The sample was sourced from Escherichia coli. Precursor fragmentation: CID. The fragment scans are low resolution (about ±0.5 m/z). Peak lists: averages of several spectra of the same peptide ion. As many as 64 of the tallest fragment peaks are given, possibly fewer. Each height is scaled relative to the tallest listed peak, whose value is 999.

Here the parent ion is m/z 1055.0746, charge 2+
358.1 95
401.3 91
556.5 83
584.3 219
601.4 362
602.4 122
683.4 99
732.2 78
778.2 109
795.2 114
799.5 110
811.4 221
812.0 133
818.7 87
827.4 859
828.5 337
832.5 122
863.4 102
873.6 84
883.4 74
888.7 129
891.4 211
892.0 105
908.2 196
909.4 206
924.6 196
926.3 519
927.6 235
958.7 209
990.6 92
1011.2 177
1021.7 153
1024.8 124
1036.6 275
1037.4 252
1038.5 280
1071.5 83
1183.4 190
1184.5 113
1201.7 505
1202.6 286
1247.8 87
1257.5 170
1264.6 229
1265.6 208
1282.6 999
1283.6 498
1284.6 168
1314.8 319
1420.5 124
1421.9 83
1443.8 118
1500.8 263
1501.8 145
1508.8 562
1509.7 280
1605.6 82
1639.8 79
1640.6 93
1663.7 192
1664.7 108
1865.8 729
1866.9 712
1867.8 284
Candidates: {"FNALYGEIFKVPEPFIPK": "99%"}
Calculated monoisotopic mass: 2108.1346 Da | Matched intensity: 72% | Residues whose order the peaks leave open: F1-L4, F9-K10, P12-E13, F15-I16, P17-K18
Fragment annotation: 584.3 = y5-NH3, 601.4 = y5, 602.4 = y5 isotope, 778.2 = b7-NH3, 795.2 = b7, 827.4 = y7, 828.5 = y7 isotope, 832.5 = y14++, 891.4 = b8-NH3, 908.2 = b8, 909.4 = y8-NH3, 924.6 = y16++ or b16-H2O++, 926.3 = y8, 1036.6 = y9-H2O, 1038.5 = b9-NH3, 1183.4 = b10, 1184.5 = b10 isotope, 1201.7 = y10, 1202.6 = y10 isotope, 1264.6 = b11-H2O, 1282.6 = b11, 1283.6 = b11 isotope, 1314.8 = y11, 1443.8 = y12, 1500.8 = y13, 1501.8 = y13 isotope, 1508.8 = b13, 1509.7 = b13 isotope, 1605.6 = b14, 1663.7 = y14, 1664.7 = y14 isotope, 1865.8 = b16, 1866.9 = b16 isotope